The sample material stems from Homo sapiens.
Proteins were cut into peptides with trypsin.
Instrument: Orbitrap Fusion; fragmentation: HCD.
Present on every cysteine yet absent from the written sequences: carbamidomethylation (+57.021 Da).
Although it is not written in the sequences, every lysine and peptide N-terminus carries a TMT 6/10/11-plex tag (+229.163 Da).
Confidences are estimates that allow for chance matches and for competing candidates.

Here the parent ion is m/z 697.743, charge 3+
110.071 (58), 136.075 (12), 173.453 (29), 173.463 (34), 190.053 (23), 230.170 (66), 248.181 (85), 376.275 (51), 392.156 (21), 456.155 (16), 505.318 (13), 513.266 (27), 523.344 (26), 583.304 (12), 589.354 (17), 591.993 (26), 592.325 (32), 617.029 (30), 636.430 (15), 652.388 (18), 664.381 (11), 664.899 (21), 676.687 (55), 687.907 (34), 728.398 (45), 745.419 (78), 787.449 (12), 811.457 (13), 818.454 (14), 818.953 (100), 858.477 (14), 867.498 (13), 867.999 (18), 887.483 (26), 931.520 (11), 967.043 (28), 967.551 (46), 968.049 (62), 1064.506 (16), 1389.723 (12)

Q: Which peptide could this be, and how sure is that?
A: QLYKGEYDIFK (prob. 0.99)

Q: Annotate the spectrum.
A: cleaved tag (230.170), y1 (376.275), b8++ (728.398), y2 (523.344), y10++ isotope (867.999), b6++ (589.354), y3 (636.430), b10++ (858.477), y10++ (867.498), imm. Y (136.075)

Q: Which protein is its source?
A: Golgi-associated RAB2 interactor protein 4 (GARIN4, Q8IYT1), residues 31 to 41.